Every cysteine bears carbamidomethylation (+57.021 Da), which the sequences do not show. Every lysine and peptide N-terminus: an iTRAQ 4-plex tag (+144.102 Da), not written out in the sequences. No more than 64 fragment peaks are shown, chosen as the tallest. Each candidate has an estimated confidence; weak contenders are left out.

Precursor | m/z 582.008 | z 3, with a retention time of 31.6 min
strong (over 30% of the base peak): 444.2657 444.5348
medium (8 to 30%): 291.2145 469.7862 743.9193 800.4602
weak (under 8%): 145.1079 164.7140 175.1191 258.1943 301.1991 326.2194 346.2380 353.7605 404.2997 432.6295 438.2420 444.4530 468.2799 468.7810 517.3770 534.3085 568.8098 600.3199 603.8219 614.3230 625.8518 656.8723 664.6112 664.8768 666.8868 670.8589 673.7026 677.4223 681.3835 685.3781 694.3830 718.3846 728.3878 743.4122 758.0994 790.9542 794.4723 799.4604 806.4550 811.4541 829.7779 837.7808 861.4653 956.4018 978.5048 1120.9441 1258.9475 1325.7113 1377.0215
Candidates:
1) IVHKGDECILK, probability 0.99
Elemental formula: C69[13C]9H134N19[15N]3O20S
Monoisotopic mass: 1743.0078 Da
Intensity explained: 26%
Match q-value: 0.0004
Protein match: Desmoplakin (DSP, P15924)
Protein positions: 475-485
Species: Homo sapiens
Precursor neutral mass: 1743.002 Da
Annotation: 145.1079 -> whole tag; 258.1943 -> b1; 291.2145 -> y1; 404.2997 -> y2; 469.7862 -> b6 2+; 517.3770 -> y3; 534.3085 -> b7 2+; 614.3230 -> b8 2+; 625.8518 -> y8 2+; 670.8589 -> b9 2+; 677.4223 -> y4; 685.3781 -> y9-H2O 2+; 694.3830 -> y9 2+; 743.9193 -> y10 2+; 806.4550 -> y5; 978.5048 -> y7

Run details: The sample was sourced from Homo sapiens. Experimental condition: strain: HCT116; material: cells; health: colorectal cancer; itraq mix: metastatic clone (116, 117) vs non-metastatic parent clone (114, 115). The proteins had been digested by trypsin. Mass spectrometer: LTQ Orbitrap Velos.